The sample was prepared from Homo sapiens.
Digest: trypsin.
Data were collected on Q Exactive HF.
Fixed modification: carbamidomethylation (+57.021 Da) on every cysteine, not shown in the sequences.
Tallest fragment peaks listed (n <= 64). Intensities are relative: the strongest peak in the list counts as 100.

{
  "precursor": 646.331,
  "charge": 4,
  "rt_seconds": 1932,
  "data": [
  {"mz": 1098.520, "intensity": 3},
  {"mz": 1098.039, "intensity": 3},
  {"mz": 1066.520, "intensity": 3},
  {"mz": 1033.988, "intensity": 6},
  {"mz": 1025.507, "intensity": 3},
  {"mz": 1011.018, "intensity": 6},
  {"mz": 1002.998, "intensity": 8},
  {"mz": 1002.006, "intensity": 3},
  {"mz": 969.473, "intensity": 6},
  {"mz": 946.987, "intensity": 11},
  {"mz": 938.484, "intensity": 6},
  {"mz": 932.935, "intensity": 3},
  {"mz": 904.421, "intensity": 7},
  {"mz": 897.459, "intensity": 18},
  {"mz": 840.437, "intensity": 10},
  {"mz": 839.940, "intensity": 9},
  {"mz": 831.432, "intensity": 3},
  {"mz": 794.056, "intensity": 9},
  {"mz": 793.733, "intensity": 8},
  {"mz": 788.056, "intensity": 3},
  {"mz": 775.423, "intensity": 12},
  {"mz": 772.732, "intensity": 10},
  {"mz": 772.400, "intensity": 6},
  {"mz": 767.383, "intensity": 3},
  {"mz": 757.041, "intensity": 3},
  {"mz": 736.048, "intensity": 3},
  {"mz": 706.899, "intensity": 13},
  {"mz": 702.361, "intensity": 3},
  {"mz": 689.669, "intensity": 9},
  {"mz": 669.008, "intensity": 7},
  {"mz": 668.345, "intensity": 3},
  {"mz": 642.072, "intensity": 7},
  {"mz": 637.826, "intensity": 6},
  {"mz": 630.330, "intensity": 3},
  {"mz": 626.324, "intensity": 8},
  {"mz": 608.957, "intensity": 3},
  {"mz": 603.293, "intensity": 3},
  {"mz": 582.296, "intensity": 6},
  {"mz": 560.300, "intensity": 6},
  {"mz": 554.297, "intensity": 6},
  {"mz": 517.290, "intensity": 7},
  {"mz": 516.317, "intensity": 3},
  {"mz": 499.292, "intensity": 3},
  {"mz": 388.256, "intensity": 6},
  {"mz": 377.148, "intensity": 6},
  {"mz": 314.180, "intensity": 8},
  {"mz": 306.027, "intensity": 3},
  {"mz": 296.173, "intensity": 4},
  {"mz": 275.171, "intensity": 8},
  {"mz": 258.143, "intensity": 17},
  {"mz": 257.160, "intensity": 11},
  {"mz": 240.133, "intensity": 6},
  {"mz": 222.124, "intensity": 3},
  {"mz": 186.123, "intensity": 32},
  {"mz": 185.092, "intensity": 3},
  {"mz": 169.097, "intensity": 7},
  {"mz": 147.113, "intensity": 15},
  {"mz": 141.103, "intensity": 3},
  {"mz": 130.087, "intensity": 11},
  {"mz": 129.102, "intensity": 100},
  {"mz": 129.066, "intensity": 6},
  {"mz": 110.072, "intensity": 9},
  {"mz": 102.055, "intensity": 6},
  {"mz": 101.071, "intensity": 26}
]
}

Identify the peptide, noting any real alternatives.
GKQTM[Oxidation]QVDEHARPQTTLEQLQK
Assignment confidence: 99%
Could also be: none found

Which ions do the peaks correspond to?
y1	147.11
y2	275.17
y3	388.26
y4	516.32
y12++	706.90
y13++	775.42
y13+++	517.29
y14++	839.94
y14+++	560.30
y15++	897.46
y16++	946.99
y17++	1011.02
y19+++	757.04
b2	186.12
b3	314.18
b8	904.42
b16+++	608.96
b17++	969.47
b18++	1033.99
b18+++	689.67
b19++	1098.04
y1-H2O	129.10
y1-NH3	130.09
y2-H2O	257.16
y2-NH3	258.14
y4-NH3	499.29
y14-NH3++	831.43
y16-NH3++	938.48
y17-H2O++	1002.01
b2-NH3	169.10
b3-H2O	296.17
b6-CH4SO	626.32
prec-CH4SO++++	630.33
prec-NH3++++	642.07
int QTM[Oxidation]	377.15
imm Q	101.07
imm E	102.06
imm H	110.07
y14++ M+1	840.44

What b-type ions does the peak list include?
b2, b3, b8, b16, b17, b18 and b19.

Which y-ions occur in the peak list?
y1, y2, y3, y4, y12, y13, y14, y15, y16, y17 and y19.

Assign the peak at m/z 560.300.
Ion: y14+++. m/z: 560.300. Corresponds to the last 14 residues (EHARPQTTLEQLQK), charge 3+.

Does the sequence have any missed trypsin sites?
Yes: after K2 (1 in all).